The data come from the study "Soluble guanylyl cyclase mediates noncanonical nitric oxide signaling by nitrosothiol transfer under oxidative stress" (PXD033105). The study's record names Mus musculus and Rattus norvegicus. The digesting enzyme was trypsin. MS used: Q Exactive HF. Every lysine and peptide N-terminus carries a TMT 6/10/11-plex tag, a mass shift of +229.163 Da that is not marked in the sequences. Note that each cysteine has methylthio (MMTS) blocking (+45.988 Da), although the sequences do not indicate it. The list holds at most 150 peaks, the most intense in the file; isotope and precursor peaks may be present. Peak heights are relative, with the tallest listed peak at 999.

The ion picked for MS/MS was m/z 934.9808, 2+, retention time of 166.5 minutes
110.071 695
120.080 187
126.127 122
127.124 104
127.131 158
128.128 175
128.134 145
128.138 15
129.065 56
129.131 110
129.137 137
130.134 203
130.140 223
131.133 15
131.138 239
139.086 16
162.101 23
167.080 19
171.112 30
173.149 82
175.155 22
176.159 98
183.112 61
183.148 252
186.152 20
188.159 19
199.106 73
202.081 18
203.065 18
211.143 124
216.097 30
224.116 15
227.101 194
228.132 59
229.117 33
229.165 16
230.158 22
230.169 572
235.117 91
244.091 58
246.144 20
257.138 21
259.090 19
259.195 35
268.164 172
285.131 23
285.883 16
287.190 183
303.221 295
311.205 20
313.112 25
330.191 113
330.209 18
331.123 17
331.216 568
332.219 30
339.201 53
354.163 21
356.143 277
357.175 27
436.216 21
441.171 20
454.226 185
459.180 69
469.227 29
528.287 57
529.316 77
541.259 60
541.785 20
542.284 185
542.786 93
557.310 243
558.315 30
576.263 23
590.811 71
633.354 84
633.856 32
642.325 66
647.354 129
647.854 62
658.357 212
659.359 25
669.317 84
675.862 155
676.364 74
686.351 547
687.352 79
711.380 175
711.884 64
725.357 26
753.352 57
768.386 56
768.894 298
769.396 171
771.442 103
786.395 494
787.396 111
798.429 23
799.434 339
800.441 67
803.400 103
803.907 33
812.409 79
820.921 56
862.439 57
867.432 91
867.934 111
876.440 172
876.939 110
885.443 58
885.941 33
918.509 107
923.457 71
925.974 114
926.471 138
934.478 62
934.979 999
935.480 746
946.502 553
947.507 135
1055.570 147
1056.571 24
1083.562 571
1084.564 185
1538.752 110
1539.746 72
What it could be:
* TPEELFHPLGADSQV - very strong, 99%
Modified residues: only the fixed ones
Molecular formula: C81[13C]4H130N19[15N]O27
Monoisotopic mass: 1867.9519 Da
Error: -2.6 ppm
Matched intensity: 90%
Measured neutral mass: 1867.947 Da
Stretches of unproven order: P2-E3
Ions assigned: 246.144 -> y_2+ | 576.263 -> y_6+ | 786.395 -> y_8+ | 923.457 -> y_9+ | 1538.752 -> y_14+ | 331.216 -> b_1+ | 557.310 -> b_3+ | 686.351 -> b_4+ | 799.434 -> b_5+ | 946.502 -> b_6+ | 1083.562 -> b_7+ | 542.284 -> b_7++ | 590.811 -> b_8++ | 647.354 -> b_9++ | 675.862 -> b_10++ | 711.380 -> b_11++ | 768.894 -> b_12++ | 812.409 -> b_13++ | 876.440 -> b_14++ | 228.132 -> y_2-H2O+ | 229.117 -> y_2-NH3+ | 768.386 -> y_8-H2O+ | 803.400 -> b_13-H2O++ | 867.432 -> b_14-H2O++ | 867.934 -> b_14-NH3++ | 303.221 -> a_1+ | 529.316 -> a_3+ | 658.357 -> a_4+ | 771.442 -> a_5+ | 918.509 -> a_6+ | 1055.570 -> a_7+ | 925.974 -> parent-H2O++ | 934.979 -> parent++ | 129.065 -> internal GA | 171.112 -> internal LG | 183.148 -> internal PL-CO | 199.106 -> internal PE-CO | 203.065 -> internal DS | 211.143 -> internal PL | 216.097 -> internal SQ | 227.101 -> internal PE | 235.117 -> internal HP | 244.091 -> internal GAD | 257.138 -> internal FH-CO | 259.090 -> internal EE | 268.164 -> internal PLG | 285.131 -> internal FH | 313.112 -> internal DSQ-H2O | 331.123 -> internal DSQ | 339.201 -> internal PLGA | 356.143 -> internal PEE | 357.175 -> internal LGAD | 454.226 -> internal PLGAD | 469.227 -> internal PEEL | 541.259 -> internal PLGADS | 753.352 -> internal PEELFH | 110.071 -> H immonium | 120.080 -> F immonium | 230.169 -> whole tag | 126.127 -> reporter ion | 127.124 -> reporter ion | 127.131 -> reporter ion | 128.128 -> reporter ion | 128.134 -> reporter ion | 128.138 -> reporter ion | 129.131 -> reporter ion | 129.137 -> reporter ion | 130.134 -> reporter ion | 130.140 -> reporter ion | 131.133 -> reporter ion | 131.138 -> reporter ion | 332.219 -> b_1+ iso1 | 542.786 -> b_7++ iso1 | 558.315 -> b_3+ iso1 | 647.854 -> b_9++ iso1 | 659.359 -> a_4+ iso1 | 676.364 -> b_10++ iso1 | 687.352 -> b_4+ iso1 | 711.884 -> b_11++ iso1 | 769.396 -> b_12++ iso1 | 787.396 -> y_8+ iso1 | 800.441 -> b_5+ iso1 | 803.907 -> b_13-H2O++ iso1 | 876.939 -> b_14++ iso1 | 926.471 -> parent-H2O++ iso1 | 935.480 -> parent++ iso1 | 947.507 -> b_6+ iso1 | 1056.571 -> a_7+ iso1 | 1084.564 -> b_7+ iso1 | 1539.746 -> y_14+ iso1